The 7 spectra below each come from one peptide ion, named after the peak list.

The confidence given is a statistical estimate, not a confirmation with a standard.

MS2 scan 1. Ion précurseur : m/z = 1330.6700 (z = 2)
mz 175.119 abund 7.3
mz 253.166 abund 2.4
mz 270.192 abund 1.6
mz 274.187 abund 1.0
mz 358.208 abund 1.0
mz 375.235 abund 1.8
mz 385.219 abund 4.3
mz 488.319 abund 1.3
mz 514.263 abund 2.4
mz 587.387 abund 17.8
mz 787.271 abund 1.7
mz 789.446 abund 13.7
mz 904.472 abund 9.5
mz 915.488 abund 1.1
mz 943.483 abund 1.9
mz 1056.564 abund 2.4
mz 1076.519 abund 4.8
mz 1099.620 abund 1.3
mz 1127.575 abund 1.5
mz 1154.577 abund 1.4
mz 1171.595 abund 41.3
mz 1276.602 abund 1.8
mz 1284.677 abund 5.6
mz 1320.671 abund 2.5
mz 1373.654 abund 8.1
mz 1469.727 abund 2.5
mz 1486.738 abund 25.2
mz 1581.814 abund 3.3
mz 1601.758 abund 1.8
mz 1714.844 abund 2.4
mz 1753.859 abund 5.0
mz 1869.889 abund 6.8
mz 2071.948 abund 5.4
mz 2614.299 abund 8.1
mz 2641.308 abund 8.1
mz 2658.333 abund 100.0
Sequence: IRDETQTVIDLPAEGDDSDVITVR at M+3
Assignment confidence: 0.99
Fragment ions: 175.119 (y1 +R), 274.187 (y2 +V), 375.235 (y3 +T), 488.319 (y4 +I), 587.387 (y5 +V), 789.446 (y7 +SD), 904.472 (y8 +D), 1076.519 (y10 +GD), 1276.602 (y12 +AE), 1373.654 (y13 +P), 1486.738 (y14 +L), 1601.758 (y15 +D), 1714.844 (y16 +I), 270.192 (b2 +IR), 385.219 (b3 +D), 514.263 (b4 +E), 943.483 (b8), 1056.564 (b9 +I), 1171.595 (b10 +D), 1284.677 (b11 +L), 1581.814 (b14 +PAE), 1753.859 (b16 +GD), 358.208 (y3-17), 253.166 (b2-17), 1154.577 (b10-17), 915.488 (a8)

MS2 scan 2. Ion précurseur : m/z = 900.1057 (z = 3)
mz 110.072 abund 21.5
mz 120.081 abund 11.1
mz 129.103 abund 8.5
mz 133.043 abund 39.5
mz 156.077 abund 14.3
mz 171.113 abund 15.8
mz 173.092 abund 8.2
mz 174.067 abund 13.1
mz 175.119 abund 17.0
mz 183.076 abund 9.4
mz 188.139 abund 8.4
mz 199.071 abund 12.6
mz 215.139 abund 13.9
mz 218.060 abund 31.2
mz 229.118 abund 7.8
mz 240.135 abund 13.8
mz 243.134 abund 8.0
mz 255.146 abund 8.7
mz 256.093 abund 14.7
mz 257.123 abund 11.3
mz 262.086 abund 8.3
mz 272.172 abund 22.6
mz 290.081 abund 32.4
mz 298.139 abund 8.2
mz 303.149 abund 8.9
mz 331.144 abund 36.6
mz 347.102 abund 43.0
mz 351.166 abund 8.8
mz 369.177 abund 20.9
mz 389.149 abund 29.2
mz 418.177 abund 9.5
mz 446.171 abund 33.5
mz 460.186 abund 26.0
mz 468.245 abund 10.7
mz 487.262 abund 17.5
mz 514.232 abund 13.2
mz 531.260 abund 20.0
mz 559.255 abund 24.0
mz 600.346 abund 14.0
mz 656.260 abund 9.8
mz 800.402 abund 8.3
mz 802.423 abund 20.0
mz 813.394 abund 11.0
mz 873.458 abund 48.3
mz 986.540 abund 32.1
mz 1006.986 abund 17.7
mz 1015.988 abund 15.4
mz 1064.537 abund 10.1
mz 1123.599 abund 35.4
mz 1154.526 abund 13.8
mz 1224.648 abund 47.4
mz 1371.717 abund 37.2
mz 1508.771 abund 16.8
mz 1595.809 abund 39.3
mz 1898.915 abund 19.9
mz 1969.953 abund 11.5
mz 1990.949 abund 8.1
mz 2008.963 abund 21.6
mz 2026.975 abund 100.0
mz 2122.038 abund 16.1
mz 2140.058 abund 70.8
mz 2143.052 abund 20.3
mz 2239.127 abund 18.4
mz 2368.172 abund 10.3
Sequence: IGC[Carbamidomethyl]EVIGASTDSHFTHLAW[Oxidation]INTPR
Assignment confidence: 0.90
Fragment ions: 175.119 (y1 +R), 272.172 (y2 +P), 487.262 (y4 +NT), 600.346 (y5 +I), 802.423 (y6 +W[Oxidation]), 873.458 (y7 +A), 986.540 (y8 +L), 1123.599 (y9 +H), 1224.648 (y10 +T), 1371.717 (y11 +F), 1508.771 (y12 +H), 1595.809 (y13 +S), 1898.915 (y16 +STD), 1969.953 (y17 +A), 2026.975 (y18 +G), 2140.058 (y19 +I), 2239.127 (y20 +V), 2368.172 (y21 +E), 171.113 (b2 +IG), 331.144 (b3 +C[Carbamidomethyl]), 460.186 (b4 +E), 559.255 (b5 +V), 800.402 (b8 +IGA), 255.146 (y2-17), 2008.963 (y18-18), 2122.038 (y19-18), 303.149 (a3), 531.260 (a5), 218.060 (internal GC[Carbamidomethyl]), 229.118 (internal EV), 262.086 (internal C[Carbamidomethyl]E-28), 290.081 (internal C[Carbamidomethyl]E), 347.102 (internal GC[Carbamidomethyl]E), 389.149 (internal C[Carbamidomethyl]EV), 446.171 (internal GC[Carbamidomethyl]EV), 110.072 (imm(H)), 120.081 (imm(F)), 133.043 (imm(C(cam)))

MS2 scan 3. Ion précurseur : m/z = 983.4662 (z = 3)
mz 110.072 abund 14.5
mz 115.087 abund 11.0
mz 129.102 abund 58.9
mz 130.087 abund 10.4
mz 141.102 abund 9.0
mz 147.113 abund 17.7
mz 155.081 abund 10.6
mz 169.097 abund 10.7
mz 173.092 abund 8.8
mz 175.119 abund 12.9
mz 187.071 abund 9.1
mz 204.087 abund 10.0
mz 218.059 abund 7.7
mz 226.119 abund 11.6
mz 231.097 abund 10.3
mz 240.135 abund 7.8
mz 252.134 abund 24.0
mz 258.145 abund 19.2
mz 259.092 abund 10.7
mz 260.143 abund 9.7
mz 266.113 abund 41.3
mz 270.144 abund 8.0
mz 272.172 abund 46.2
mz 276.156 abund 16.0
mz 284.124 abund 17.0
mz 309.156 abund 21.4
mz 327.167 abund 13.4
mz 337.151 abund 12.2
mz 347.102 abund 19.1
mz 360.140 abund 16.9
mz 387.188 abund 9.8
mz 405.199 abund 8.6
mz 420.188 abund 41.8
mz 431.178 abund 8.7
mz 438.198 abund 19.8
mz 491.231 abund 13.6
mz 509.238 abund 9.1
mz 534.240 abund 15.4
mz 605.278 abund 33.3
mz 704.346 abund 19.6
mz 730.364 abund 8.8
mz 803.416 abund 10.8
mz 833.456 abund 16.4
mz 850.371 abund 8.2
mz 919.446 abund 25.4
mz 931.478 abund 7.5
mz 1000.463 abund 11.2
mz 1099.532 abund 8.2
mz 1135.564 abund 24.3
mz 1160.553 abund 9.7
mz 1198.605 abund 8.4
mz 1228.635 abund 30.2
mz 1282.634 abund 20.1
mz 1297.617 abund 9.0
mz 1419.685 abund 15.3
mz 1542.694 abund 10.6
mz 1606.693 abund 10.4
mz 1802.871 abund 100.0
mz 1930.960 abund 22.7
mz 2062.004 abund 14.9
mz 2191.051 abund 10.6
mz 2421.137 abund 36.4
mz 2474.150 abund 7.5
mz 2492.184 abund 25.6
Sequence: EGPATATEEMKPGQTHFGFQVVAEEEK at M+1
Assignment confidence: 0.99
Fragment ions: 147.113 (y1 +K), 276.156 (y2 +E), 405.199 (y3 +E), 534.240 (y4 +E), 605.278 (y5 +A), 704.346 (y6 +V), 803.416 (y7 +V), 931.478 (y8 +Q), 1135.564 (y10 +GF), 1282.634 (y11 +F), 1419.685 (y12 +H), 1802.871 (y16), 1930.960 (y17 +K), 2062.004 (y18 +M), 2191.051 (y19 +E), 1160.553 (y20^2+ +E), 2421.137 (y21 +T), 2492.184 (y22 +A), 187.071 (b2 +EG), 284.124 (b3 +P), 129.102 (y1-18), 130.087 (y1-17), 258.145 (y2-18), 387.188 (y3-18), 2474.150 (y22-18), 266.113 (b3-18), 337.151 (b4-18), 438.198 (b5-18), 509.238 (b6-18), 141.102 (internal PA-28), 155.081 (internal GP), 169.097 (internal PA), 173.092 (internal AT), 226.119 (internal GPA), 231.097 (internal TE), 252.134 (internal PAT-18), 259.092 (internal EE), 260.143 (internal MK), 270.144 (internal PAT), 327.167 (internal GPAT), 360.140 (internal TEE), 431.178 (internal ATEE), 110.072 (imm(H))

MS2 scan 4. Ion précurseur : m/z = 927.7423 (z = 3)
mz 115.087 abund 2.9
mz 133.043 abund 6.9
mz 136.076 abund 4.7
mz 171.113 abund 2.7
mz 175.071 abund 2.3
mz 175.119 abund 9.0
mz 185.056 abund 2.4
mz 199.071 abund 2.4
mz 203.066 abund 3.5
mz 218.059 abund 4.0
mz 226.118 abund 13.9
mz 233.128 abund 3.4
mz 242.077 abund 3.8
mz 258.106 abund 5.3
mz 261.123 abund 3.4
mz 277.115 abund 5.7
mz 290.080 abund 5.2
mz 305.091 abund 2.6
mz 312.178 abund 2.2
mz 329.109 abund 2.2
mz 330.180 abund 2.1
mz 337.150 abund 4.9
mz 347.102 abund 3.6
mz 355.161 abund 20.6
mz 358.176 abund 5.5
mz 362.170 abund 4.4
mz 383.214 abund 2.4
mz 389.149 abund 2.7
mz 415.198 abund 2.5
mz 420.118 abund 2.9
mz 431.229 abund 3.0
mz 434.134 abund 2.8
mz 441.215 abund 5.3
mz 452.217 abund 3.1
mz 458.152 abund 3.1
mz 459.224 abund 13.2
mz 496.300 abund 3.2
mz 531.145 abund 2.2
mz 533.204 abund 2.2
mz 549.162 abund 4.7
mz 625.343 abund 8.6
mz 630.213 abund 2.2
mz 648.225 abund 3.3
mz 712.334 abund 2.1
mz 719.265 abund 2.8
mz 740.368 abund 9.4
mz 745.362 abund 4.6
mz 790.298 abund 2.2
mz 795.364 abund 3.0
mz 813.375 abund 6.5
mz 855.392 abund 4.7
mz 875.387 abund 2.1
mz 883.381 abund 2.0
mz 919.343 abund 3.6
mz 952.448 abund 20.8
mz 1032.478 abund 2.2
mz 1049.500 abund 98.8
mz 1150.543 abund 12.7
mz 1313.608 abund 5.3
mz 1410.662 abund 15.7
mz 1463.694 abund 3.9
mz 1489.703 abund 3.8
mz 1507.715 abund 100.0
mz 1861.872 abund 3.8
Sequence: DSGC[Carbamidomethyl]EVAAEPQEPPYTPPDDELAHR at M+1
Assignment confidence: 0.99
Fragment ions: 175.119 (y1 +R), 312.178 (y2 +H), 383.214 (y3 +A), 496.300 (y4 +L), 625.343 (y5 +E), 740.368 (y6 +D), 855.392 (y7 +D), 952.448 (y8 +P), 1049.500 (y9 +P), 1150.543 (y10 +T), 1313.608 (y11 +Y), 1410.662 (y12 +P), 1507.715 (y13 +P), 1861.872 (y16 +PQE), 203.066 (b2 +DS), 420.118 (b4 +GC[Carbamidomethyl]), 549.162 (b5 +E), 648.225 (b6 +V), 719.265 (b7 +A), 790.298 (b8 +A), 919.343 (b9 +E), 362.170 (y6-17^2+), 1032.478 (y9-17), 1489.703 (y13-18), 745.362 (y13-18^2+), 185.056 (b2-18), 242.077 (b3-18), 531.145 (b5-18), 630.213 (b6-18), 175.071 (a2), 171.113 (internal VA), 218.059 (internal GC[Carbamidomethyl]), 226.118 (internal PQ), 233.128 (internal PY-28), 258.106 (internal QE), 261.123 (internal PY), 290.080 (internal C[Carbamidomethyl]E), 305.091 (internal SGC[Carbamidomethyl]), 337.150 (internal EPQ-18), 347.102 (internal GC[Carbamidomethyl]E), 355.161 (internal EPQ), 358.176 (internal PPY), 389.149 (internal C[Carbamidomethyl]EV), 434.134 (internal SGC[Carbamidomethyl]E), 459.224 (internal PPYT), 712.334 (internal PQEPPY), 133.043 (imm(C(cam))), 136.076 (imm(Y))

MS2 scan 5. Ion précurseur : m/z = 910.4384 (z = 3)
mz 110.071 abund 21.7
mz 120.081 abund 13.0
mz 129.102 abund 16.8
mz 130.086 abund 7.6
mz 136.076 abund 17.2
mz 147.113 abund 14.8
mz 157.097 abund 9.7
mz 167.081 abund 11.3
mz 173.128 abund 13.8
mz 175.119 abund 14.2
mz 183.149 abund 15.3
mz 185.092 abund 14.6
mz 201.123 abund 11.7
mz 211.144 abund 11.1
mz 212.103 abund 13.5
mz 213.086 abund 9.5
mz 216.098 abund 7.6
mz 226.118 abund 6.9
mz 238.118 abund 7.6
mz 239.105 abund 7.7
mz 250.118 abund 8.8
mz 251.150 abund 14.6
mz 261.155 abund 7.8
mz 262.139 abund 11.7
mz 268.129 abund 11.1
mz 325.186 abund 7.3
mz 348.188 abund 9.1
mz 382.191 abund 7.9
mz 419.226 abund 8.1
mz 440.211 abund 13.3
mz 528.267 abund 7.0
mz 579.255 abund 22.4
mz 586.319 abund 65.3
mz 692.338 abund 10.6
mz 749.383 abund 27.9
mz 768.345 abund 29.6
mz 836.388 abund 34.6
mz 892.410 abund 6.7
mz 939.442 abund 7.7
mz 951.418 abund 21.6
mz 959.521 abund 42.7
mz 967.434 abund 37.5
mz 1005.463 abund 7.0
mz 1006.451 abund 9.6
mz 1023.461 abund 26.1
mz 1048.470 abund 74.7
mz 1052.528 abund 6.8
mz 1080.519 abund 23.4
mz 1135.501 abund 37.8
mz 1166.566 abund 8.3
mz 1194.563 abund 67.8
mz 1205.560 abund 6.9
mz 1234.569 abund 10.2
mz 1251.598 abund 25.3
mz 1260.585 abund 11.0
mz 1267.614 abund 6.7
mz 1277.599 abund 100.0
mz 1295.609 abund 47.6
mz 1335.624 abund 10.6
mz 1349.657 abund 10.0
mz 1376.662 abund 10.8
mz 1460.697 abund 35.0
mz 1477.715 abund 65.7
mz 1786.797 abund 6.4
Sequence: LHMNSNAPSAPSTLEM[Oxidation]APIYPNIDK at M+2
Assignment confidence: 0.90
Fragment ions: 147.113 (y1 +K), 262.139 (y2 +D), 586.319 (y5 +PNI), 749.383 (y6 +Y), 959.521 (y8 +PI), 251.150 (b2 +LH), 382.191 (b3 +M), 768.345 (b7), 1023.461 (b10 +PSA), 129.102 (y1-18), 130.086 (y1-17), 1005.463 (b10-18), 325.186 (internal PNI), 440.211 (internal PNID), 528.267 (internal PSTLE), 110.071 (imm(H)), 136.076 (imm(Y))

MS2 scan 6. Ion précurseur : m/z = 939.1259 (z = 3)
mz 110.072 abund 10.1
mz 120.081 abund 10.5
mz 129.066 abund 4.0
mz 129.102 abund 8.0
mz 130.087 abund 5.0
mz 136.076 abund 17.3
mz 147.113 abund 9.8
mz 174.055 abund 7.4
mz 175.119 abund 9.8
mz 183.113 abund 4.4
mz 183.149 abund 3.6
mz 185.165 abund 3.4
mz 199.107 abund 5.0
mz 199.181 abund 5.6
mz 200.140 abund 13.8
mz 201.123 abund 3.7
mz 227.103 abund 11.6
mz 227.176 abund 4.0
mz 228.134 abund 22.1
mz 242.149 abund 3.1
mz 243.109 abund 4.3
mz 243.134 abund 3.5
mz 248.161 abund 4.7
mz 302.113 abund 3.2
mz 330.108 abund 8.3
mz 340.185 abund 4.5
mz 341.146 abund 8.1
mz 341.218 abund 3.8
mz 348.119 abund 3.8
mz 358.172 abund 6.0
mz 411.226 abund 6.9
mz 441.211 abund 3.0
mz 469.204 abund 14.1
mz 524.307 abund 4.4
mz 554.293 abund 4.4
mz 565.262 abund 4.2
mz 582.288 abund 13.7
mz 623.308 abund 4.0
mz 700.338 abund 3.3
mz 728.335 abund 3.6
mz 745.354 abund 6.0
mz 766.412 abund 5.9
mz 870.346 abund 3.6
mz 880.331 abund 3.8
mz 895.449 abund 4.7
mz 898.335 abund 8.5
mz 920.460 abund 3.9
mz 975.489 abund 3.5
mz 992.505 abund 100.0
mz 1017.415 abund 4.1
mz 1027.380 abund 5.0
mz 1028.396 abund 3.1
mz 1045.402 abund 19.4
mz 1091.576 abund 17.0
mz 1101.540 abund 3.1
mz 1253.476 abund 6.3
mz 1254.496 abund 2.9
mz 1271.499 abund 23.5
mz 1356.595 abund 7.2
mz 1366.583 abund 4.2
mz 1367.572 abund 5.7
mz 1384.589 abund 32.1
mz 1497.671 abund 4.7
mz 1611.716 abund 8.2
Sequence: EW[Dioxidation]YSYHFPELINIVPENQLYTK
Assignment confidence: 0.90
Fragment ions: 147.113 (y1 +K), 248.161 (y2 +T), 411.226 (y3 +Y), 524.307 (y4 +L), 766.412 (y6 +NQ), 895.449 (y7 +E), 992.505 (y8 +P), 1091.576 (y9 +V), 348.119 (b2 +EW[Dioxidation]), 898.335 (b6), 1045.402 (b7 +F), 1271.499 (b9 +PE), 1384.589 (b10 +L), 1497.671 (b11 +I), 1611.716 (b12 +N), 129.102 (y1-18), 130.087 (y1-17), 975.489 (y8-17), 330.108 (b2-18), 880.331 (b6-18), 1366.583 (b10-18), 870.346 (a6), 1017.415 (a7), 1356.595 (a10), 199.107 (internal PE-28), 199.181 (internal LI-28), 200.140 (internal IN-28), 227.103 (internal PE), 227.176 (internal LI), 228.134 (internal IN), 242.149 (internal QL), 243.109 (internal NQ), 243.134 (internal EL), 340.185 (internal PEL), 341.146 (internal PEN), 341.218 (internal LIN), 469.204 (internal PENQ), 582.288 (internal PENQL), 745.354 (internal PENQLY), 110.072 (imm(H)), 120.081 (imm(F)), 136.076 (imm(Y))

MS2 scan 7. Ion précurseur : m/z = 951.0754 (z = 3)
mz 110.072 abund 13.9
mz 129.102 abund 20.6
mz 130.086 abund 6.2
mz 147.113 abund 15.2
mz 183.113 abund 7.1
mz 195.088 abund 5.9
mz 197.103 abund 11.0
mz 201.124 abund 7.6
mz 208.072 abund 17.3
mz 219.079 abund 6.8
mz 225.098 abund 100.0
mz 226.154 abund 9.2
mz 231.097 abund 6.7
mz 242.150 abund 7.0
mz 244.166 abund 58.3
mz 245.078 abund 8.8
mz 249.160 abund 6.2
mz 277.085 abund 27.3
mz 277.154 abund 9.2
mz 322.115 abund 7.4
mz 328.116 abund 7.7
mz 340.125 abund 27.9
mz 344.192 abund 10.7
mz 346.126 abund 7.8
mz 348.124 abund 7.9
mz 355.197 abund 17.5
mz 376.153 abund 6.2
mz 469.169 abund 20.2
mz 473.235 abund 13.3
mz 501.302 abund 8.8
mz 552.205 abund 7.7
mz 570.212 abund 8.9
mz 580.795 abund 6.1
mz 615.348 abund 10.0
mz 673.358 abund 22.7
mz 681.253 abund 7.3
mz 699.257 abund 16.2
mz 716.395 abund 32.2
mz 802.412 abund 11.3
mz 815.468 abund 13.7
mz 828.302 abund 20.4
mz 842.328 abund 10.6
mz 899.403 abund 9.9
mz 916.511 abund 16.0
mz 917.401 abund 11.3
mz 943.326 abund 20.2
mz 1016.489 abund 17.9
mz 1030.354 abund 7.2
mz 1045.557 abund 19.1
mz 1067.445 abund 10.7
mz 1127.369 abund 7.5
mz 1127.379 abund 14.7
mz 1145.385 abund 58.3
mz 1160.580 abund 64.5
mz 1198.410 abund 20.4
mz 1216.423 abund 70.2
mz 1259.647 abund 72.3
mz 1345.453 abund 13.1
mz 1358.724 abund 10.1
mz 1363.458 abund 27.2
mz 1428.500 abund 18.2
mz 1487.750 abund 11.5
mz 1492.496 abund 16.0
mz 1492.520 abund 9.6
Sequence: SHDETEEDSDAM[Oxidation]EVVDETVTNKEPK at M+1
Assignment confidence: 0.99
Fragment ions: 147.113 (y1 +K), 244.166 (y2 +P), 501.302 (y4 +KE), 615.348 (y5 +N), 716.395 (y6 +T), 815.468 (y7 +V), 916.511 (y8 +T), 1045.557 (y9 +E), 1160.580 (y10 +D), 580.795 (y10^2+), 1259.647 (y11 +V), 1358.724 (y12 +V), 1487.750 (y13 +E), 225.098 (b2 +SH), 340.125 (b3 +D), 469.169 (b4 +E), 570.212 (b5 +T), 699.257 (b6 +E), 828.302 (b7 +E), 943.326 (b8 +D), 1030.354 (b9 +S), 1145.385 (b10 +D), 1216.423 (b11 +A), 1363.458 (b12 +M[Oxidation]), 1492.496 (b13 +E), 129.102 (y1-18), 130.086 (y1-17), 226.154 (y2-18), 355.197 (y3-18), 242.150 (y4-18^2+), 322.115 (b3-18), 552.205 (b5-18), 681.253 (b6-18), 1127.379 (b10-18), 1198.410 (b11-18), 1345.453 (b12-18), 1428.500 (b13-64), 197.103 (a2), 183.113 (internal TV-18), 201.124 (internal TV), 219.079 (internal AM[Oxidation]), 231.097 (internal ET), 245.078 (internal DE), 277.085 (internal M[Oxidation]E), 328.116 (internal DET-18), 344.192 (internal TNK), 346.126 (internal DET), 348.124 (internal AM[Oxidation]E), 376.153 (internal M[Oxidation]EV), 473.235 (internal TNKE), 110.072 (imm(H))

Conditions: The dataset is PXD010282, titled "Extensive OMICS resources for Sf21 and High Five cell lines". Species listed for the study: Spodoptera frugiperda and Trichoplusia ni. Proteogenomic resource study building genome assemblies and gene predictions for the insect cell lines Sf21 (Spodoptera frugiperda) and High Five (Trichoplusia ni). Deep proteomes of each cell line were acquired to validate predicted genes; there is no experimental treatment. Peptides were generated by digestion with trypsin. Fragments with a clear isotope pattern were recalculated as singly charged ions.